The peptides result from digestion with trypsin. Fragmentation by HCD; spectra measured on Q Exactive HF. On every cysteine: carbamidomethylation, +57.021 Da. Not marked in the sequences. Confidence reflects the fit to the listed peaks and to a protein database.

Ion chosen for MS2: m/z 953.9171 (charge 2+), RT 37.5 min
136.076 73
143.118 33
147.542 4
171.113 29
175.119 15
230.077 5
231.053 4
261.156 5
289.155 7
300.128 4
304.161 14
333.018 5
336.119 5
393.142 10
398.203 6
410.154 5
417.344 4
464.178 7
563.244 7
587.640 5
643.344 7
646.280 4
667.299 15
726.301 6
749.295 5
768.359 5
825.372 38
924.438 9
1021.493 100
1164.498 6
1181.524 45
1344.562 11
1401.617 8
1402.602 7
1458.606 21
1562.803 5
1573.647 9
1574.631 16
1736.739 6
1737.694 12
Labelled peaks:
175.12	y1 +R
304.16	y2 +E
667.30	y5 +SFE
768.36	y6 +T
825.37	y7 +G
924.44	y8 +V
1021.49	y9 +P
1181.52	y10 +C
1344.56	y11 +Y
1401.62	y12 +G
1458.61	y13 +G
1573.65	y14 +D
1736.74	y15 +Y
171.11	b2 +AV
563.24	b6
726.30	b7 +Y
1164.50	y10-NH3
143.12	a2
230.08	internal-DGG
336.12	internal-YDG
393.14	internal-YDGG
136.08	imm. Y
Best candidate: AVYDGGYCPVGTSFEER
Conf.: firm, 99%
Modifications: only the fixed ones; Elemental formula: C83H119N21O29S; Calculated monoisotopic mass: 1905.8203 Da; Matched intensity: 81%; Cleavages seen: 13 of 16; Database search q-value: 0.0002; Residues whose order the peaks leave open: A1-V2, S13-E15